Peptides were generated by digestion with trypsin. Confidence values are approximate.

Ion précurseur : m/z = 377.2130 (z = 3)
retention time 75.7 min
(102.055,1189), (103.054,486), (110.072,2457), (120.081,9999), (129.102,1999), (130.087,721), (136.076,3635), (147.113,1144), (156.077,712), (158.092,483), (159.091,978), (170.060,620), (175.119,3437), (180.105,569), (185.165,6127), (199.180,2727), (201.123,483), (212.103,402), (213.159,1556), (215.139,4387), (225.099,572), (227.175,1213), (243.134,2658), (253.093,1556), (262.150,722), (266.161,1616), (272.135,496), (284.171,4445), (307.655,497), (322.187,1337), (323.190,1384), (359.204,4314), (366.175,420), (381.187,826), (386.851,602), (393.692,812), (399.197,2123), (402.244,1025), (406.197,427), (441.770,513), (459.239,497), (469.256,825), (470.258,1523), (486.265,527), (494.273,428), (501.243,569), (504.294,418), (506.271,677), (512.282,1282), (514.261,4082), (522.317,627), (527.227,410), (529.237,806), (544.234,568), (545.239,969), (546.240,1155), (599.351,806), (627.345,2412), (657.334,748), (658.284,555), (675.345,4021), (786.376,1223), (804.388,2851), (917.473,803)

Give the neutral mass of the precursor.
By the relation M = (m/z − 1.00728) × 3, M is 1128.617 Da.

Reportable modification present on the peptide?
Negative.

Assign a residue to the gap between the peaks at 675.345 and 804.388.
The spacing comes out at 129.043. That corresponds to glutamate (E), residue mass 129.043.

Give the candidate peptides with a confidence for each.
  VILEYIDHK (confidence 99%)

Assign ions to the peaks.
102.055 [imm E], 110.072 [imm H], 129.102 [y(1)-H2O], 130.087 [y(1)-NH3], 136.076 [imm Y], 147.113 [y(1)], 185.165 [a(2)], 213.159 [b(2)], 266.161 [y(2)-H2O], 284.171 [y(2)], 366.175 [int IDH], 381.187 [y(3)-H2O], 393.692 [y(6)-H2O 2+], 399.197 [y(3)], 406.197 [int LEY], 459.239 [y(7) 2+], 494.273 [y(4)-H2O], 512.282 [y(4)], 529.237 [int YIDH], 657.334 [y(5)-H2O], 675.345 [y(5)], 786.376 [y(6)-H2O], 804.388 [y(6)], 917.473 [y(7)]
Probably co-isolated: DRIEIFPSR, 3+, precursor 378.21. Ions: 175.119 [y(1)], 262.150 [y(2)], 272.135 [b(2)], 359.204 [y(3)], 506.271 [y(4)], 514.261 [b(4)], 627.345 [b(5)]